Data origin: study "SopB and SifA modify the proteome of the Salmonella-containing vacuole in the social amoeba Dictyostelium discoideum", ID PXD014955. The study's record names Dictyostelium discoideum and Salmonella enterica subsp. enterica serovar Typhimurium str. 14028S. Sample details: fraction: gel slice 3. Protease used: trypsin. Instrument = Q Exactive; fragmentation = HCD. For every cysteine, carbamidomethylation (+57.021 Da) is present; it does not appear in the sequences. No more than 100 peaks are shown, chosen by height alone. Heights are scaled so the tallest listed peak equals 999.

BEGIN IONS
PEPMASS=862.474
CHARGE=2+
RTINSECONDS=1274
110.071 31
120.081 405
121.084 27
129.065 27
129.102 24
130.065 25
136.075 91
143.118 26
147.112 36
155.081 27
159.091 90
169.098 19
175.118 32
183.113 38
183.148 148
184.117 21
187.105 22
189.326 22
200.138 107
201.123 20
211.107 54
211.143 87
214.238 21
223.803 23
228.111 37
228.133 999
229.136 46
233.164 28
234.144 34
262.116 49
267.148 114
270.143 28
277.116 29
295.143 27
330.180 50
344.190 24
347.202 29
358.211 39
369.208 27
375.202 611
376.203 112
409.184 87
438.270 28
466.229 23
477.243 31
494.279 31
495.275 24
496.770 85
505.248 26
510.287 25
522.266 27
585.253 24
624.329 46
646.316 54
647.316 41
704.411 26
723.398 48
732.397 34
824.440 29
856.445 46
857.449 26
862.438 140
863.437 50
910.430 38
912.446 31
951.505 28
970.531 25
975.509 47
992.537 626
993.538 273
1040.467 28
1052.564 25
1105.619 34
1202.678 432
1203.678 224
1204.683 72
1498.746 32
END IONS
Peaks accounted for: [(147.112, "y1 +K"), (234.144, "y2 +S"), (510.287, "y4 +YI"), (624.329, "y5 +N"), (723.398, "y6 +V"), (824.440, "y7 +T"), (992.537, "y9 +PA"), (496.770, "y9++"), (1105.619, "y10 +I"), (1202.678, "y11 +P"), (228.133, "b2 +LN"), (375.202, "b3 +F"), (522.266, "b4 +F"), (732.397, "b6 +PI"), (129.102, "y1-H2O"), (975.509, "y9-NH3"), (211.107, "b2-NH3"), (505.248, "b4-NH3"), (200.138, "a2"), (347.202, "a3"), (704.411, "a6"), (169.098, "int(PA)"), (183.113, "int(TV-H2O)"), (183.148, "int(PI-CO)"), (201.123, "int(TV)"), (211.143, "int(PI)"), (262.116, "int(NF)"), (267.148, "int(FF-CO)"), (270.143, "int(PAT)"), (295.143, "int(FF)"), (358.211, "int(FPI)"), (369.208, "int(PATV)"), (409.184, "int(NFF)"), (646.316, "int(PATVNY)"), (120.081, "immonium F"), (136.075, "immonium Y"), (121.084, "immonium F iso1"), (229.136, "b2 iso1"), (376.203, "b3 iso1"), (647.316, "int(PATVNY) iso1"), (993.538, "y9 iso1"), (1203.678, "y11 iso1"), (1204.683, "y11 iso2")]
Candidate: LNFFPIPATVNYISK (confidence 99%)
Intensity explained: 82%
Backbone bonds with an ion: 11 of 14
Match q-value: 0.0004
Protein: Presequence protease, mitochondrial (pitrm1, Q8MP58)
Protein's organism: Dictyostelium discoideum
Observed mass: 1722.933 Da